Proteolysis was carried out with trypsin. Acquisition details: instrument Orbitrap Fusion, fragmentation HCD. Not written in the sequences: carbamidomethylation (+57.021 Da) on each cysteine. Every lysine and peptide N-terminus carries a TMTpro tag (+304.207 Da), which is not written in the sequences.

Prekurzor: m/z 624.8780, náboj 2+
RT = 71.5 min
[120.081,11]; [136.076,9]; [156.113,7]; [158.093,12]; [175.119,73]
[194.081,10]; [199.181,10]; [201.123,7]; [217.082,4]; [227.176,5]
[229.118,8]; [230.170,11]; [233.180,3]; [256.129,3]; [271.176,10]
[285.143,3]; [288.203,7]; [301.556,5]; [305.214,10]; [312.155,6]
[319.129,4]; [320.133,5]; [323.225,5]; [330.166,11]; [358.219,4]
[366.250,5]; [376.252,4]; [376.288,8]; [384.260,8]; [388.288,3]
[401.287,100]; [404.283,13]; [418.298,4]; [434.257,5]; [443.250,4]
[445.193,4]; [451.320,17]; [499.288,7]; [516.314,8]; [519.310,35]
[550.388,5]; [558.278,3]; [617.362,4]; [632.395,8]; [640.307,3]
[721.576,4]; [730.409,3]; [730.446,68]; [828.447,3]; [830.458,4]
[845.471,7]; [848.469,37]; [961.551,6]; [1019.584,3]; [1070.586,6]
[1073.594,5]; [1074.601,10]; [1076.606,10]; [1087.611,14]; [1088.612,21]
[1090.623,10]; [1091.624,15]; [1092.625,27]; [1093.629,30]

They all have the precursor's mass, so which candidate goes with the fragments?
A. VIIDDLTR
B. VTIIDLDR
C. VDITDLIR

C

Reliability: 99%
Peak annotations: 401.287 is y3, 175.119 is y1, 730.446 is y6, 848.469 is b5, 519.310 is b2, 404.283 is b1, 158.093 is y1-NH3, 330.166 is int. DIT, 305.214 is cleaved tag, 271.176 is y2-NH3, 199.181 is int. LI-CO, 384.260 is y3-NH3, 376.288 is a1, 516.314 is y4, 229.118 is int. DI, 632.395 is b3, 288.203 is y2, 845.471 is y7, 499.288 is y4-NH3, 201.123 is int. DI-CO, 961.551 is b6, 312.155 is int. DIT-H2O, 227.176 is int. LI, 445.193 is int. DITD, 217.082 is int. TD, 617.362 is y5, 443.250 is int. ITDL, 830.458 is b5-H2O, 828.447 is y7-NH3